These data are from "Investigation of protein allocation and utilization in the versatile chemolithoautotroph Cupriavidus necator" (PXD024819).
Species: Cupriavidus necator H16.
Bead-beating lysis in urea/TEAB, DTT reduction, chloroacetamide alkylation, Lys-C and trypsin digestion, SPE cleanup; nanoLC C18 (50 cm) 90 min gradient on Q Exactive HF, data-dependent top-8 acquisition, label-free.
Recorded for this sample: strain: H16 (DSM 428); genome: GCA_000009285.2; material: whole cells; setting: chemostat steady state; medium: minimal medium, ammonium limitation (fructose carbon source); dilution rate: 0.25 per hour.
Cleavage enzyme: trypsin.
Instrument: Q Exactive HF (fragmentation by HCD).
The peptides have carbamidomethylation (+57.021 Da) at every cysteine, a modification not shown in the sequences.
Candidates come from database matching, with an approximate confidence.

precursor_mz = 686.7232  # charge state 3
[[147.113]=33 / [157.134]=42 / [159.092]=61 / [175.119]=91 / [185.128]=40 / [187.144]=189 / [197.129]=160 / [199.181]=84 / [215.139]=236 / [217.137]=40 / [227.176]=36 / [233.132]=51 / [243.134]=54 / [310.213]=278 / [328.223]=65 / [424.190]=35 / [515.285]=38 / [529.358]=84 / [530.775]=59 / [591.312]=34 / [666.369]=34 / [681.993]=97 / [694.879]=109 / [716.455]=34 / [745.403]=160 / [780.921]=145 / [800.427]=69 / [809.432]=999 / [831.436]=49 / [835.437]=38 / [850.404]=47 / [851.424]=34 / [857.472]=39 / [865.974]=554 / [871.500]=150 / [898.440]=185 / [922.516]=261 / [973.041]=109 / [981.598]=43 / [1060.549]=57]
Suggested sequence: ITILGATGSIGESTLDVVRR (0.99)
Formula: C88H156N26O30
Source protein: 1-deoxy-D-xylulose 5-phosphate reductoisomerase (dxr, Q0KA22)
Residues: 4-23
Protein's organism: Cupriavidus necator
Residues the ladder does not order: S9-D16, V17-R19
Peak assignments:
175.119,y1
529.358,y4
666.369,y12(2+)
694.879,y13(2+)
745.403,y14(2+)
780.921,y15(2+)
809.432,y16(2+)
865.974,y17(2+)
922.516,y18(2+)
973.041,y19(2+)
215.139,b2
328.223,b3
800.427,y16-H2O(2+)
197.129,b2-H2O
310.213,b3-H2O
187.144,a2
199.181,internal IL-CO
227.176,internal IL